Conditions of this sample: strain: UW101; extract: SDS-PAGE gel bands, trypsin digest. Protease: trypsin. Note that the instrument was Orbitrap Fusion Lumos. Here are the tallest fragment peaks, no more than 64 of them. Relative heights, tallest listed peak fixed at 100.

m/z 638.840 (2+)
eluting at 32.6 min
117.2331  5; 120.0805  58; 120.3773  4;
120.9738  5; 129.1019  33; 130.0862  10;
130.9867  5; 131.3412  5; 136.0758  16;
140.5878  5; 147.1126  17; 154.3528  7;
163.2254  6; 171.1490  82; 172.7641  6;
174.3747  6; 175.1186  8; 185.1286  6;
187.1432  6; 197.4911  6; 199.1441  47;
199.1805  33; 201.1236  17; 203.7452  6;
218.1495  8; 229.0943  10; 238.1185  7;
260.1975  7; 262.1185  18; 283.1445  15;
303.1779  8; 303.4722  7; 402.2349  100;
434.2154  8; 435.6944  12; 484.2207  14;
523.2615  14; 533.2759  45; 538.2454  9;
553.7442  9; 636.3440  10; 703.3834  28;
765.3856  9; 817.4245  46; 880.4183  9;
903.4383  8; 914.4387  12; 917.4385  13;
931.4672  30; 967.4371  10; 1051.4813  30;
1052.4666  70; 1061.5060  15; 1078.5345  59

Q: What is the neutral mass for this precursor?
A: 1275.665 Da [(m/z − 1.00728) × 2].

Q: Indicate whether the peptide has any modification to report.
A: The answer is no.

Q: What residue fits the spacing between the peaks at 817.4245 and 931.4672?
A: A difference of 114.0427 is observed; it matches asparagine (N), residue mass 114.0429.

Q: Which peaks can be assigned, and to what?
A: 147.1126: y1 +K | 218.1495: y2 +A | 402.2349: y4 +PS | 533.2759: y5 +M | 703.3834: y7 +GL | 817.4245: y8 +N | 931.4672: y9 +N | 1078.5345: y10 +F | 199.1441: b2 +VV | 129.1019: y1-H2O | 130.0862: y1-NH3 | 201.1236: y2-NH3 | 914.4387: y9-NH3 | 1061.5060: y10-NH3 | 171.1490: a2 | 229.0943: internal NN | 262.1185: internal FN | 120.0805: imm(F)

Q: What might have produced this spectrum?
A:
* VVFNNGLMPSAK (prob. 0.99)

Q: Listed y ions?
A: y1, y2, y4, y5, y7, y8, y9 and y10.

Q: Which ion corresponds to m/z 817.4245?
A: That's y8 at m/z 817.4245, in other words the last 8 residues (NGLMPSAK), charge 1+.

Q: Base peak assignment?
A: The ion at m/z 402.2349 is y4, corresponding to the last 4 residues (PSAK), charge 1+.